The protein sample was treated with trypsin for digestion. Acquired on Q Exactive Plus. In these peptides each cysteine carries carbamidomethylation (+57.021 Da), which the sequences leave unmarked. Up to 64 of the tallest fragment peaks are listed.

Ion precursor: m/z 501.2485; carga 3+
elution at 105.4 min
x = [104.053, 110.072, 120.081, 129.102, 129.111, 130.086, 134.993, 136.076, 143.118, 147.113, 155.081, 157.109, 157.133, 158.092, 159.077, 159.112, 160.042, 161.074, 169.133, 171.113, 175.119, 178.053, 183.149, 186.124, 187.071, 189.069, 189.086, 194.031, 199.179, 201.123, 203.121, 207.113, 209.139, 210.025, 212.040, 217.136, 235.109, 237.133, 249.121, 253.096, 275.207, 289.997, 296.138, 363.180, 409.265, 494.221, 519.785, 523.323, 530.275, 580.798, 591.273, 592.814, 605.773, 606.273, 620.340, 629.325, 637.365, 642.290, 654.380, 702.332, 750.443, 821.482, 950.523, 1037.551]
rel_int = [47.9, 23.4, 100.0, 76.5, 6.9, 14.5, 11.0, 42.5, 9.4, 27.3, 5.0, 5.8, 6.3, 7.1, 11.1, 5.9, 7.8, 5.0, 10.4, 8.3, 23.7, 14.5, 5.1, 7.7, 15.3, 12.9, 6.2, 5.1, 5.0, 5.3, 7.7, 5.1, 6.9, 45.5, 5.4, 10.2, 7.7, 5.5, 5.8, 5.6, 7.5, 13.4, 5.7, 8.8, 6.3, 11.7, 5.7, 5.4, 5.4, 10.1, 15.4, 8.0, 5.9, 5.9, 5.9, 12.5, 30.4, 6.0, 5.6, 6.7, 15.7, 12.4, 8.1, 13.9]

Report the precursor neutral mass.
By the relation M = (m/z − 1.00728) × 3, M is 1500.724 Da.

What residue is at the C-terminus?
Lysine [K].

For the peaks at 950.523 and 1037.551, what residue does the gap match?
The separation is 87.028, consistent with serine (S) at residue mass 87.032.

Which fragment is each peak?
120.081: immonium F; 129.102: y1-H2O; 104.053: immonium M; 637.365: y5; 147.113: y1; 750.443: y6; 130.086: y1-NH3; 1037.551: y9; 189.069: b2; 821.482: y7; 950.523: y8; 592.814: y10^2; 275.207: y2; 620.340: y5-NH3; 523.323: y4; 161.074: a2

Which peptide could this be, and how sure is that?
MGEFSEAINTFKK (prob. 99%)

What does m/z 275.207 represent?
At m/z 275.207: y2, corresponding to the last 2 residues (KK), charge 1+.